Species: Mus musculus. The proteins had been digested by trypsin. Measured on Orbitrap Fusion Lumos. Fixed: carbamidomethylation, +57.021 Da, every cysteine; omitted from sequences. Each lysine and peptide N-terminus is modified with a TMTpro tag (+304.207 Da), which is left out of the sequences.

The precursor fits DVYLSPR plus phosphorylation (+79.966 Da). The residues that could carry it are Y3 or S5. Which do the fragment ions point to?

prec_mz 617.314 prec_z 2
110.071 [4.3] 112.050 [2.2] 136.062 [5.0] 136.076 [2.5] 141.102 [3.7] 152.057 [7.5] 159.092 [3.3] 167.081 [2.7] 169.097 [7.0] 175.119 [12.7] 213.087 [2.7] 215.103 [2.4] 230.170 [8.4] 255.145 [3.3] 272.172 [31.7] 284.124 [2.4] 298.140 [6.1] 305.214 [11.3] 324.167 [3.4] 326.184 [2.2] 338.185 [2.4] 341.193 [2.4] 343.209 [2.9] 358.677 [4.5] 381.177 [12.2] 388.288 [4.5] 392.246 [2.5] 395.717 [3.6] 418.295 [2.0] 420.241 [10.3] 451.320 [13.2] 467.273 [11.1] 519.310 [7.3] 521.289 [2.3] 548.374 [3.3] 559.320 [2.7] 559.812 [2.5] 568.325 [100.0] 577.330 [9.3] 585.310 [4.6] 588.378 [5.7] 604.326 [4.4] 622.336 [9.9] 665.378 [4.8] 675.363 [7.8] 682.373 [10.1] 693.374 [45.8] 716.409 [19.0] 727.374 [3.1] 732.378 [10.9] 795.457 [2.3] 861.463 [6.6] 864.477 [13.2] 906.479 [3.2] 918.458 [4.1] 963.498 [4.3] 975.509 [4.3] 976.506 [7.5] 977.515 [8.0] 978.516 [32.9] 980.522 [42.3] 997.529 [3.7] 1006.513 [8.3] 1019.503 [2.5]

Site assignment: S5 (DVYLS(+79.97)PR). S5 fits b3 at 682.373 and b4 at 795.457; the alternative, Y3, fails to.

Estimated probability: 0.99
Fragment matches: 175.119 (y1), 272.172 (y2), 420.241 (b1), 519.310 (b2), 682.373 (b3), 795.457 (b4), 255.145 (y2-NH3), 341.193 (y3-H3PO4), 716.409 (y6-H3PO4), 864.477 (b5-H3PO4), 392.246 (a1), 568.325 (p-H3PO4++), 136.076 (Imm-Y), 305.214 (intact tag)